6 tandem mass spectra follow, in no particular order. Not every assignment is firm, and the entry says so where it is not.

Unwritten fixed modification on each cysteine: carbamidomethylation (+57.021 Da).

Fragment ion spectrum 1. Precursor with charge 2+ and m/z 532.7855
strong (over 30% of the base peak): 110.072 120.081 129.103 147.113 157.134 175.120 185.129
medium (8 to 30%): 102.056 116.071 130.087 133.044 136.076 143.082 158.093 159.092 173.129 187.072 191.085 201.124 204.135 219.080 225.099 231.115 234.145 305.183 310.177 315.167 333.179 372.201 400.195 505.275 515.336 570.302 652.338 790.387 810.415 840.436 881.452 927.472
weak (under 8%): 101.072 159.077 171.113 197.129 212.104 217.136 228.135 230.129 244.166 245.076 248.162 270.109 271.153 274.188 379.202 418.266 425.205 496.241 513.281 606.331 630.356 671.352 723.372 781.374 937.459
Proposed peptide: LAVEGVADYK (confidence 99%)
Precursor mass error: +1.4 ppm
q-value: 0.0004
Species: Neurospora crassa
Order not shown by the fragments: L1-A2, G5-V6
Ion assignments:
102.056 imm. E
129.103 y1-H2O
130.087 y1-NH3
136.076 imm. Y
147.113 y1
157.134 a2
185.129 b2
228.135 internal-GVA
310.177 y2
425.205 y3
496.241 y4
652.338 y6
781.374 y7

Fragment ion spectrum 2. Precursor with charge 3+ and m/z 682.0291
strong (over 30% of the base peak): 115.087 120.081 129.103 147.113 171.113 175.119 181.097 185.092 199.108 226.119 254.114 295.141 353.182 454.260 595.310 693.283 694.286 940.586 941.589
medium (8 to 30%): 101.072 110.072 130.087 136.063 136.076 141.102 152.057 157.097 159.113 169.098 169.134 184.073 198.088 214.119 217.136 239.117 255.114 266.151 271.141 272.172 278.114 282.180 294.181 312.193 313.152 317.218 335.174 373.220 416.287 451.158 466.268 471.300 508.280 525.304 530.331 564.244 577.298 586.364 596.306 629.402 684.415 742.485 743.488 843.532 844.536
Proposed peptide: S(ph)PSVLEPQSVPTLVNVGLK (confidence 50%) / SPS(ph)VLEPQSVPTLVNVGLK (confidence 50%)
Too few site-determining ions to place the modification firmly.
Species: Neurospora crassa
Ion assignments for the leading candidate:
101.072 imm. Q
129.103 y1-H2O
130.087 y1-NH3
147.113 y1
159.113 y3++
254.114 b3-H3PO4
271.141 internal-NVG
294.181 internal-PTL-H2O
295.141 internal-PQS-H2O
312.193 internal-PTL
313.152 internal-PQS
317.218 y3
353.182 b4-H3PO4
416.287 y4
451.158 b4
466.268 b5-H3PO4
525.304 internal-PTLVN
530.331 y5
564.244 b5
595.310 b6-H3PO4
629.402 y6
693.283 b6
742.485 y7
843.532 y8
940.586 y9

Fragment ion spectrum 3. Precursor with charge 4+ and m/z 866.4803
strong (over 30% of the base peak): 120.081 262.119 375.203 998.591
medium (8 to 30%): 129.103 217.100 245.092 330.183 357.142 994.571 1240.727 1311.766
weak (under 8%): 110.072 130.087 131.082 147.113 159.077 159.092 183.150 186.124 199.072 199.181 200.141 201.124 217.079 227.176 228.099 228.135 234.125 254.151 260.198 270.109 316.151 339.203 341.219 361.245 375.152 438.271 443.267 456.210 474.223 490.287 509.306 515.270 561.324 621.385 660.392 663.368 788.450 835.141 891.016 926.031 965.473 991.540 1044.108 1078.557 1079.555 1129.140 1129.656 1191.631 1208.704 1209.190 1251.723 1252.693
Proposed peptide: FNLLSASEVSGTGLVHAGANLLAGGKPIQVAETLK (confidence 99%)
Precursor mass error: +1.1 ppm
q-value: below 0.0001
Species: Neurospora crassa
Order not shown by the fragments: F1-N2, L4-L14, A17-L22, G24-K26, P27-I28
Ion assignments:
110.072 imm. H
120.081 imm. F
129.103 y1-H2O
130.087 y1-NH3
131.082 internal-SA-CO
147.113 y1
159.077 internal-SA
186.124 internal-GK
199.181 internal-LL-CO
200.141 internal-NL-CO
201.124 internal-LS
227.176 internal-LL
228.135 internal-NL
234.125 a2
245.092 b2-NH3
260.198 y2
262.119 b2
316.151 internal-SEV
339.203 internal-PIQ
341.219 internal-NLL
361.245 y3
375.152 internal-SASE
375.203 b3
438.271 internal-PIQV
490.287 y4
509.306 internal-PIQVA
561.324 y5
660.392 y6
788.450 y7
926.031 y19++
994.571 y20++
998.591 y9
1044.108 y21++
1240.727 y12
1311.766 y13

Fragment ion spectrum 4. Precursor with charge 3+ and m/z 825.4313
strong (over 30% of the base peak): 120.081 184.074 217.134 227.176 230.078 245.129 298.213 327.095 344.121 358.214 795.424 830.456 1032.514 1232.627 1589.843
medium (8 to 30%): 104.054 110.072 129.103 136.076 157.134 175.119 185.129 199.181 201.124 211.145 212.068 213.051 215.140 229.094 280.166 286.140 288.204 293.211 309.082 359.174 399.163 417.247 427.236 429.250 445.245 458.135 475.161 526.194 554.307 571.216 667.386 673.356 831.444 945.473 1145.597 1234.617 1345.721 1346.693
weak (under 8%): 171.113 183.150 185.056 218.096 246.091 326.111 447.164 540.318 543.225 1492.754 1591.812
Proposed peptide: DNNMLLAIPFLSISDYLHELR (confidence 99%)
Precursor mass error: +1.8 ppm
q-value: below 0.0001
Species: Neurospora crassa
Order not shown by the fragments: D1-N2, L5-I8, P9-F10
Ion assignments:
104.054 imm. M
110.072 imm. H
120.081 imm. F
136.076 imm. Y
157.134 internal-LA-CO
175.119 y1
183.150 internal-IP-CO
185.129 internal-LA
199.181 internal-LL-CO
201.124 internal-LS
211.145 internal-IP
212.068 b2-H2O
213.051 b2-NH3
217.134 internal-PF-CO
218.096 internal-NM-CO
227.176 internal-LL
229.094 internal-NN
230.078 b2
245.129 internal-PF
246.091 internal-NM
288.204 y2
298.213 internal-LLA
326.111 b3-H2O
327.095 b3-NH3
344.121 b3
358.214 internal-MLL
359.174 internal-NML
417.247 y3
429.250 internal-AIPF
445.245 internal-PFLS
447.164 a4
458.135 b4-NH3
475.161 b4
554.307 y4
571.216 b5-NH3
667.386 y5
673.356 y11++
795.424 y13++
830.456 y6
945.473 y7
1032.514 y8
1145.597 y9
1232.627 y10
1345.721 y11
1589.843 y13

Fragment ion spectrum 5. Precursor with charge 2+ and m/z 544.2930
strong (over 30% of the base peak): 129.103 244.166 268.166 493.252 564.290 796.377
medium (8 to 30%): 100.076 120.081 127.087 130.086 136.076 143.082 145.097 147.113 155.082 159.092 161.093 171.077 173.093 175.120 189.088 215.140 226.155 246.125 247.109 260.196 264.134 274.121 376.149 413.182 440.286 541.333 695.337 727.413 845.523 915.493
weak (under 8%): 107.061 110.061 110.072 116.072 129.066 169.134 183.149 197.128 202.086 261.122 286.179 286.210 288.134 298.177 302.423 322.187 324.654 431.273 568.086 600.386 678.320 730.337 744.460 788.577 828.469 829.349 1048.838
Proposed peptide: ATSTWTPVPK (confidence 99%)
Precursor mass error: +0.4 ppm
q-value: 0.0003
Species: Neurospora crassa
Order not shown by the fragments: A1-T2, P7-V8
Ion assignments:
129.103 y1-H2O
130.086 y1-NH3
145.097 a2
147.113 y1
155.082 b2-H2O
159.092 imm. W
173.093 b2
226.155 y2-H2O
244.166 y2
298.177 internal-TPV
440.286 y4
541.333 y5
727.413 y6
828.469 y7
915.493 y8

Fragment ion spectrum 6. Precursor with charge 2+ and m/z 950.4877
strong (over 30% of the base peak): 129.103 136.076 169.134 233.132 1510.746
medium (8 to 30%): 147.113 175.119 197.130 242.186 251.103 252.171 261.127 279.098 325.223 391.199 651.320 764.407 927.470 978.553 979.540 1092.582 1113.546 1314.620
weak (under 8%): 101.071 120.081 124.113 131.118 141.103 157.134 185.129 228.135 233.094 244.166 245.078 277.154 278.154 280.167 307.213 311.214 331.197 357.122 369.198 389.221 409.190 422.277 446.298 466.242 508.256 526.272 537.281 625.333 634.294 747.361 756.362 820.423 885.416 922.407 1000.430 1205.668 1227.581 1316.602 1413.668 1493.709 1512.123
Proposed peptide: M(ox)LKPVSNWYINAAGYR at M+1 (confidence 90%)
Order not shown by the fragments: M1-L2, P4-V5, A13-Y15
Ion assignments:
136.076 imm. Y
175.119 y1
197.130 b2-CH4SO
228.135 internal-IN
233.132 a2
242.186 internal-LK
261.127 b2
277.154 internal-YI
325.223 b3-CH4SO
389.221 b3
391.199 internal-YIN
422.277 b4-CH4SO
466.242 y4
537.281 y5
634.294 y6-NH3
651.320 y6
747.361 y13-NH3++
764.407 y7
927.470 y8
1113.546 y9
1227.581 y10
1314.620 y11
1493.709 y13-NH3
1510.746 y13

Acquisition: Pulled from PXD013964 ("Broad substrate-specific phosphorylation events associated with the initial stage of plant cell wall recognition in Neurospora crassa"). The sample was obtained from Neurospora crassa. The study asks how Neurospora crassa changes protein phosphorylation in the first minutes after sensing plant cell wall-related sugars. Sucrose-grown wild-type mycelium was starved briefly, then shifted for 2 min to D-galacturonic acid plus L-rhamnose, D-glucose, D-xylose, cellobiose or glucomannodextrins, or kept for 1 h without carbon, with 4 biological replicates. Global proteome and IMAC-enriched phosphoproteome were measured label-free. Digestion of the proteins employed trypsin. Instrument for these spectra: Q Exactive.